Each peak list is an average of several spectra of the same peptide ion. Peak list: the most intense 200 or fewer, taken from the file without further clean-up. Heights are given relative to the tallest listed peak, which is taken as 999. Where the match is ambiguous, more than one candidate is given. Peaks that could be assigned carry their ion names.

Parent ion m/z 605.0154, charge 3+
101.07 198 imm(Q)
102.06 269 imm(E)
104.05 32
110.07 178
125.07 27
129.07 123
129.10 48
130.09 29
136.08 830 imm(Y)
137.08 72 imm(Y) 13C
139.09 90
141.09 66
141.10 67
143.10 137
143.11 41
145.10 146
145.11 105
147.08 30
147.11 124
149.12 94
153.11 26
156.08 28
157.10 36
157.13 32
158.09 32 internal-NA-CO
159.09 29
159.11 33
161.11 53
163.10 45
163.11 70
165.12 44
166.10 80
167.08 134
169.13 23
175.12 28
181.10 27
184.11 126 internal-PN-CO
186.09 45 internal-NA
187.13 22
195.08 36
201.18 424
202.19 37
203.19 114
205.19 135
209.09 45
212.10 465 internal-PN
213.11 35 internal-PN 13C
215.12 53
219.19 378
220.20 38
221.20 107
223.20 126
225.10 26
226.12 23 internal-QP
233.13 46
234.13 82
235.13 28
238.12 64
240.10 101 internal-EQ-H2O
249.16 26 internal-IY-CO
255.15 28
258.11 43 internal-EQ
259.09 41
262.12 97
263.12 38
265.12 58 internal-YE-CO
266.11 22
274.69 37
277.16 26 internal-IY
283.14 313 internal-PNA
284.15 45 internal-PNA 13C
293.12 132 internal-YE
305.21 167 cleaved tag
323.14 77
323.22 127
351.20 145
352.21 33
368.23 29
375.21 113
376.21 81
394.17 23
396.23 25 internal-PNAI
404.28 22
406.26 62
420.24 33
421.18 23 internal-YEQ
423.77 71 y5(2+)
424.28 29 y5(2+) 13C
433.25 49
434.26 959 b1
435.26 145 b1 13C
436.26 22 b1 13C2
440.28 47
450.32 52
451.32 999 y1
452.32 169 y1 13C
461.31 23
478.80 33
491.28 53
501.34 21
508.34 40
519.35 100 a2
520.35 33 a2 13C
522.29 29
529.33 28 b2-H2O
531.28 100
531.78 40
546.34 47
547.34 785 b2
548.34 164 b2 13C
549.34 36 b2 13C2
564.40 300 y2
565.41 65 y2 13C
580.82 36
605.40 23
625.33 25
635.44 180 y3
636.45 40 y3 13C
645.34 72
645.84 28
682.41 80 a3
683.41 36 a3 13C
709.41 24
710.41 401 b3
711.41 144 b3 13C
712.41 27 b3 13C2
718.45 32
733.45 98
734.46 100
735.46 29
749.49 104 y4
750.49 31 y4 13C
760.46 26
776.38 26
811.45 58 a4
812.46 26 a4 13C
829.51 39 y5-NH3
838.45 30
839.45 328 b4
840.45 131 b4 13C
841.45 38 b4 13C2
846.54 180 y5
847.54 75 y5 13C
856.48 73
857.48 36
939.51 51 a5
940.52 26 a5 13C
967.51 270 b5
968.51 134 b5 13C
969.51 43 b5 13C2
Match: (itraq8)-EIYEQPNAIK(itraq8) 0.99
Chemical formula: C68[13C]14H133N19[15N]2O24; Matched intensity: 61%; Stretches of unproven order: none

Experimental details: The sample comes from Escherichia coli. Ion dissociation was performed by HCD.